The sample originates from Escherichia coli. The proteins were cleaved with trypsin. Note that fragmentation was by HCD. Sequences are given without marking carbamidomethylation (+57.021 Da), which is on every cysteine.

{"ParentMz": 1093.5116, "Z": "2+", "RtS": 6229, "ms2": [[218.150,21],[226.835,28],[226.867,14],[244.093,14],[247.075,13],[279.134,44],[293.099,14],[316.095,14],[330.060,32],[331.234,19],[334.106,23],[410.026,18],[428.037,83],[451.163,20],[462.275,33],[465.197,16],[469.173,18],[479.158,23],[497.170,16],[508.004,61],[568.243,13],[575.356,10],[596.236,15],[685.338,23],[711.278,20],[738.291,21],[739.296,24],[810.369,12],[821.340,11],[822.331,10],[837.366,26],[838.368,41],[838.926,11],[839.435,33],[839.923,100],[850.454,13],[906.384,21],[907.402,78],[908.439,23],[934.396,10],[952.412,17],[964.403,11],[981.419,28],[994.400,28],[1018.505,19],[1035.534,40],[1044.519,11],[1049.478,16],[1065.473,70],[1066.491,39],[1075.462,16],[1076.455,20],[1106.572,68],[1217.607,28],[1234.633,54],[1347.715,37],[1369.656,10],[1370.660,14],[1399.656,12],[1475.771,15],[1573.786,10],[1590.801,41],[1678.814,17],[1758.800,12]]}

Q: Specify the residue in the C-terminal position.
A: Lysine, i.e. K.

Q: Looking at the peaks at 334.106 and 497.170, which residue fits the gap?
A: With a residue mass of 163.063, tyrosine (Y) matches the gap of 163.064.

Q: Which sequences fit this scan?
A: MDSYVDQLQAQGGSMIMLAK
Conf.: highly likely

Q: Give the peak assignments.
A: y2 (218.15); b2 (247.08); b3-H2O (316.10); y3 (331.23); b3 (334.11); y4 (462.28); int. DSYV (465.20); a4 (469.17); b4-H2O (479.16); b4 (497.17); a5 (568.24); y5 (575.36); b5 (596.24); y8 (850.45); b8-H2O (934.40); b8 (952.41); y10-NH3 (1018.51); y10 (1035.53); y11 (1106.57); y12-NH3 (1217.61); y12 (1234.63); y13 (1347.72); y14 (1475.77); y15-NH3 (1573.79); y15 (1590.80)

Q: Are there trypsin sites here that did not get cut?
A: No, none.

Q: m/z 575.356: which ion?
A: m/z 575.356 represents y5, namely the last 5 residues (IMLAK), charge 1+.

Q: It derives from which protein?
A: Fumarate hydratase class I, aerobic (fumA, P0AC33), residues 444 to 463.